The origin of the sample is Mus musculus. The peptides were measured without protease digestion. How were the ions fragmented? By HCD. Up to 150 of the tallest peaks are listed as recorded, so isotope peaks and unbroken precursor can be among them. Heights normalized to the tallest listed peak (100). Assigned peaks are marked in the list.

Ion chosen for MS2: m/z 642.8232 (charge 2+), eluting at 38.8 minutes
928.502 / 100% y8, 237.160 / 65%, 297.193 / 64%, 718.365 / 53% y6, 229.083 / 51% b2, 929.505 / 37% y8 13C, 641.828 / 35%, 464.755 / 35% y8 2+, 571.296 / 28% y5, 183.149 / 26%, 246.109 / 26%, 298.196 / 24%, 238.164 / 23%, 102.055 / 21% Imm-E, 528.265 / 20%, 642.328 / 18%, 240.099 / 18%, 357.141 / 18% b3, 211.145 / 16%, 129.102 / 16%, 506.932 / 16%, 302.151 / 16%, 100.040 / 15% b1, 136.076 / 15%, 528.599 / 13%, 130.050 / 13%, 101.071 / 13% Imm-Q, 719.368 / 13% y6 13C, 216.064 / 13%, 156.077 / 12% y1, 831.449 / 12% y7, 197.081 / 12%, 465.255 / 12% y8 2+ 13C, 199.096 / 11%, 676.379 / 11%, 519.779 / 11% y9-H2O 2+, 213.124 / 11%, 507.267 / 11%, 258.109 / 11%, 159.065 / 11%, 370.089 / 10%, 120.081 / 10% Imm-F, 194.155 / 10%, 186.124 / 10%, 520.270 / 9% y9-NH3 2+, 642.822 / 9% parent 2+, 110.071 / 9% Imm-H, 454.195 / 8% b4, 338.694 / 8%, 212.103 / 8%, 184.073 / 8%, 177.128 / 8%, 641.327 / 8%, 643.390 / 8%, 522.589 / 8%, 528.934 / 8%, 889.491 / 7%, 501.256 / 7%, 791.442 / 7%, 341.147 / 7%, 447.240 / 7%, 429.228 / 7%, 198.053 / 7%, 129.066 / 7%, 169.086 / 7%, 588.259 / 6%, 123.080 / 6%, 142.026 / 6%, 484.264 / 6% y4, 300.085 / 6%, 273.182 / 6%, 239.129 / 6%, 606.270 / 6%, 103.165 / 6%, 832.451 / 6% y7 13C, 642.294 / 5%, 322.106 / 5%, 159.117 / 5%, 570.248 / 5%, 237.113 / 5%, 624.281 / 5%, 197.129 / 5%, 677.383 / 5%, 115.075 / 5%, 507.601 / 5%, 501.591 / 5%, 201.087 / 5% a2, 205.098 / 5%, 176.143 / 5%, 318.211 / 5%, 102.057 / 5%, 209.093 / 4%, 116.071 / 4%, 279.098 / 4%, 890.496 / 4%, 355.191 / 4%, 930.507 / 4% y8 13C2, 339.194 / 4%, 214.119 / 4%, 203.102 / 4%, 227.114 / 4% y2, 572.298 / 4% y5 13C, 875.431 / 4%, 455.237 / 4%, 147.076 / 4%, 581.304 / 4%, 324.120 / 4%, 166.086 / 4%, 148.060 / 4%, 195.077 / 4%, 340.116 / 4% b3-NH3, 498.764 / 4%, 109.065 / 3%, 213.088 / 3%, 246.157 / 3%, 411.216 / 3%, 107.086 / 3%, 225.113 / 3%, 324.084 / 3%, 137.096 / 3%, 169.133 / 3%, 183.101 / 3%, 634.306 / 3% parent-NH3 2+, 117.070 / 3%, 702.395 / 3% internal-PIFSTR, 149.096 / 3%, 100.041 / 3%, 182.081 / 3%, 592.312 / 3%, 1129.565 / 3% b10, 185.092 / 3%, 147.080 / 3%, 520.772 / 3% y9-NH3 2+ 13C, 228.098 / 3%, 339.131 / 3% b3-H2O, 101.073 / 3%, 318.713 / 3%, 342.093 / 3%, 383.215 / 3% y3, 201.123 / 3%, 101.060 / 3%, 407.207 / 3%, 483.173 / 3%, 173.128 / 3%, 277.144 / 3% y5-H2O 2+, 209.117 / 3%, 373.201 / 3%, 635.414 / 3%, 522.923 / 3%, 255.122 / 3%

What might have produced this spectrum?
1) [Acetyl]-GEQPIFSTRAH	high, 99%

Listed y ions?
y1, y2, y3, y4, y5, y6, y7 and y8.

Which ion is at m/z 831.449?
What appears at m/z 831.449 is y7, namely the last 7 residues (IFSTRAH), charge 1+.

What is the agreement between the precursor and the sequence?
A theoretical m/z of 642.8202 puts the error at +4.7 ppm.